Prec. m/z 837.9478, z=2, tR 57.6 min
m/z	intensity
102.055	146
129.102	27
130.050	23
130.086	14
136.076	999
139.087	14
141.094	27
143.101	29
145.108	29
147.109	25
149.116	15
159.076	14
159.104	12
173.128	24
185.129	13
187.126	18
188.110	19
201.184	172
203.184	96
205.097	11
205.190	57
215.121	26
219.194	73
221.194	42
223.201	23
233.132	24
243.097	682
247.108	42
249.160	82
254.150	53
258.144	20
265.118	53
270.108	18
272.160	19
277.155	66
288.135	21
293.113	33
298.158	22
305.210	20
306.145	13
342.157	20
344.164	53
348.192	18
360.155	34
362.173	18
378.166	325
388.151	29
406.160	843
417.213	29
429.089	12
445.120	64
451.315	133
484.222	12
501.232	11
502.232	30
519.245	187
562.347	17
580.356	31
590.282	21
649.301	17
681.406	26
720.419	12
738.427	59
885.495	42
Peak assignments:
451.315 → y(1) +K[+304.2054]
580.356 → y(2) +E
681.406 → y(3) +T
738.427 → y(4) +G
885.495 → y(5) +F
243.097 → b(2) +[+42.0106]-AE
406.160 → b(3) +Y
519.245 → b(4) +L
590.282 → b(5) +A
562.347 → y(2)-H2O
720.419 → y(4)-H2O
388.151 → b(3)-H2O
501.232 → b(4)-H2O
378.166 → a(3)
159.076 → int. AS
185.129 → int. LA
205.097 → int. FG
249.160 → int. YL-CO
254.150 → int. LAS-H2O
265.118 → int. EY-CO
272.160 → int. LAS
277.155 → int. YL
288.135 → int. FGT-H2O
293.113 → int. EY
306.145 → int. FGT
348.192 → int. YLA
102.055 → immonium E
136.076 → immonium Y
305.210 → whole tag
Likeliest peptide: [+42.0106]-AEYLASIFGTEK[+304.2054]
Reliability: almost certain, 99%
Formula: C70[13C]7H119N16[15N]O24
Error: -0.5 ppm
Explained intensity: 77%
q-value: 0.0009

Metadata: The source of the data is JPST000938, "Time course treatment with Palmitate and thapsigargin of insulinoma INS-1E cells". Origin (species): Rattus rattus. The protease here was trypsin. These are HCD spectra acquired on LTQ Orbitrap Velos.